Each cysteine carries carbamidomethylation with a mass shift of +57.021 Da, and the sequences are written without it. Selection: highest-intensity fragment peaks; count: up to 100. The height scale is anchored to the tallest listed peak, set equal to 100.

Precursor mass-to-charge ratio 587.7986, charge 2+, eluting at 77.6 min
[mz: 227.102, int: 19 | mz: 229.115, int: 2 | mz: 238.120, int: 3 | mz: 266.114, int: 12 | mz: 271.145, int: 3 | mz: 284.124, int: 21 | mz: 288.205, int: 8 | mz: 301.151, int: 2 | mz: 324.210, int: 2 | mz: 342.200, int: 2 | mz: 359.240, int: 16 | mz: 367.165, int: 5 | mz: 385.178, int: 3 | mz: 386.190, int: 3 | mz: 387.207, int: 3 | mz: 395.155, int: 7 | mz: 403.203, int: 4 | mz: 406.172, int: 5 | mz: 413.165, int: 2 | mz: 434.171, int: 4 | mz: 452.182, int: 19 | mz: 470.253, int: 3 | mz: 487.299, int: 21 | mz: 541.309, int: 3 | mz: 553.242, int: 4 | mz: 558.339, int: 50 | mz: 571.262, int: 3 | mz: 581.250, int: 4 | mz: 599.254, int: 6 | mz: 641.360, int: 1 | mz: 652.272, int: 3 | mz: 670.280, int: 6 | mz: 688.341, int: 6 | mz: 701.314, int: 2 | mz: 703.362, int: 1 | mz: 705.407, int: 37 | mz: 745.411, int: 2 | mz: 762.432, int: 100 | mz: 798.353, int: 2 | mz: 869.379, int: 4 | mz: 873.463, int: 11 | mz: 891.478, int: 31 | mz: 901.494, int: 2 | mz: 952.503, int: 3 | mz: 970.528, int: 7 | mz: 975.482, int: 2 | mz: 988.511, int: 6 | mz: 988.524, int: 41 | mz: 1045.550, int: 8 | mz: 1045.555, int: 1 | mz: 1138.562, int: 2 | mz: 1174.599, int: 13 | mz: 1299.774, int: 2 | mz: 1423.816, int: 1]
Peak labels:
288.205: y2 +IR
359.240: y3 +A
487.299: y4 +Q
558.339: y5 +A
705.407: y6 +F
762.432: y7 +G
891.478: y8 +E
988.524: y9 +P
1045.550: y10 +G
284.124: b3 +EGP
413.165: b4 +E
541.309: y5-NH3
745.411: y7-NH3
873.463: y8-H2O
970.528: y9-H2O
266.114: b3-H2O
395.155: b4-H2O
452.182: b5-H2O
599.254: b6-H2O
670.280: b7-H2O
798.353: b8-H2O
869.379: b9-H2O
227.102: internal PE
Rank 1: EGPEGFAQAIR (prob. 0.99)
Intensity explained: 81%
Bond coverage: 9 of 10
Protein match: Pyruvate carboxylase (LOC108715122, A0A1L8GCZ4)
Organism: Xenopus laevis
Neutral mass: 1173.583 Da
Order not shown by the fragments: I10-R11

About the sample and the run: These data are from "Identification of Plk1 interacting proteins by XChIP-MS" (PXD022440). organism=Xenopus laevis. Experimental condition: material: chromatin immunoprecipitate from sperm nuclei replicated in egg extract; extract: formaldehyde cross-linked chromatin immunoprecipitation, in-gel tryptic digest. The protein sample was treated with trypsin for digestion. MS used: TripleTOF 4600.